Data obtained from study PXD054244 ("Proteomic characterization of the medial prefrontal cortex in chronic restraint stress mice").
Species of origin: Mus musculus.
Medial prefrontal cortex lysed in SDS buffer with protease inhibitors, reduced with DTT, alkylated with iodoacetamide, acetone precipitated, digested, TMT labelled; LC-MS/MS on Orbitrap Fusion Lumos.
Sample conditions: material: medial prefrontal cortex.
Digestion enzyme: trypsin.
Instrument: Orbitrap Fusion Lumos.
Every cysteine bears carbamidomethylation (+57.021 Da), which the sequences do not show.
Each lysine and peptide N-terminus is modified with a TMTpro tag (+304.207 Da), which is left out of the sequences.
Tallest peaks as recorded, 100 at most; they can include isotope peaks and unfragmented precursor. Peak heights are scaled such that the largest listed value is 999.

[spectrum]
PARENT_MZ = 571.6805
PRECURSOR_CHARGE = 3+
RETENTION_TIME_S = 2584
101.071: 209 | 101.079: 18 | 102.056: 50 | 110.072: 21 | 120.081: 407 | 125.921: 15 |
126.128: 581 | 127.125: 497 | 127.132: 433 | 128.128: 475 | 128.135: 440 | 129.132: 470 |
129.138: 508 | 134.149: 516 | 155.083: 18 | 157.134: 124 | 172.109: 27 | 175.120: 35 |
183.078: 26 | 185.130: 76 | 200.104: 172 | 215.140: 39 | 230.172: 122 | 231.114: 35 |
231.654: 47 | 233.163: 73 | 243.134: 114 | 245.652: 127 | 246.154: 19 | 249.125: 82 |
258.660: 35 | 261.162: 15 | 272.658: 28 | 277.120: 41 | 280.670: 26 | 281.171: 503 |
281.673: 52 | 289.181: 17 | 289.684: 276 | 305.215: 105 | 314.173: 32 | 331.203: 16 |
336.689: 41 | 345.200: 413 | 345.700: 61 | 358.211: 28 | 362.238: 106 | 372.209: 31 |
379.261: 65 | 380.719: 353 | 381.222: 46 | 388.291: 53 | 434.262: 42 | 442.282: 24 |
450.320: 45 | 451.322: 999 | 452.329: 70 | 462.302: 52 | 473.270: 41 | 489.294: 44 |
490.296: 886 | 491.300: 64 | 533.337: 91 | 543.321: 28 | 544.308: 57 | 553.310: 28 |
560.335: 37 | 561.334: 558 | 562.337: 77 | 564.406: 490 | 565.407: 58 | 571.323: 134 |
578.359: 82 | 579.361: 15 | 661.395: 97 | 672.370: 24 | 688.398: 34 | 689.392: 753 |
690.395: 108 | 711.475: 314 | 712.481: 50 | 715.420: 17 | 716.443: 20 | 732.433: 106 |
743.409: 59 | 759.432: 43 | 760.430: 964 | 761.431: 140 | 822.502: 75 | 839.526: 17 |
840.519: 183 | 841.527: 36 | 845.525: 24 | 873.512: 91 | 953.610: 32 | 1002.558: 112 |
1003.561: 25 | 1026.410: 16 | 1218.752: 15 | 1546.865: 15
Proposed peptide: GQAQAIEFLK, very strong, 99%
PTMs: only the fixed ones
Molecular formula: C66[13C]14H131N15[15N]4O21
Matched intensity: 79%
Bonds covered: 9 of 9
Ion assignments:
y1	451.322
b5	760.430
b2	490.296
b4	689.392
tag reporter	126.128
b3	561.334
tag reporter	134.149
tag reporter	129.138
tag reporter	127.125
y2	564.406
tag reporter	128.128
tag reporter	129.132
tag reporter	128.135
tag reporter	127.132
Imm-F	120.081
y3	711.475
Imm-Q	101.071
y4	840.519
int(QA)	200.104
b5 13C	761.431
int(AI-CO)	157.134
int(IE)	243.134
b7	1002.558
b4 13C	690.395
b1	362.238
a5	732.433
intact tag	305.215
a4	661.395
a3	533.337
b6	873.512
int(EF-CO)	249.125
b3 13C	562.337
int(AI)	185.130
y4-H2O	822.502
y1 13C	452.329
b2 13C	491.300
b5-NH3	743.409
y2 13C	565.407
b3-NH3	544.308
a2	462.302
y3 13C	712.481
Imm-E	102.056
b2-NH3	473.270
int(EF)	277.120
int(IE-CO)	215.140
y4 13C	841.527
int(AIE)	314.173
y5	953.610
b3-H2O	543.321
int(QA-CO)	172.109
b7 13C	1003.561
b4-NH3	672.370
a6	845.525
int(FL)	261.162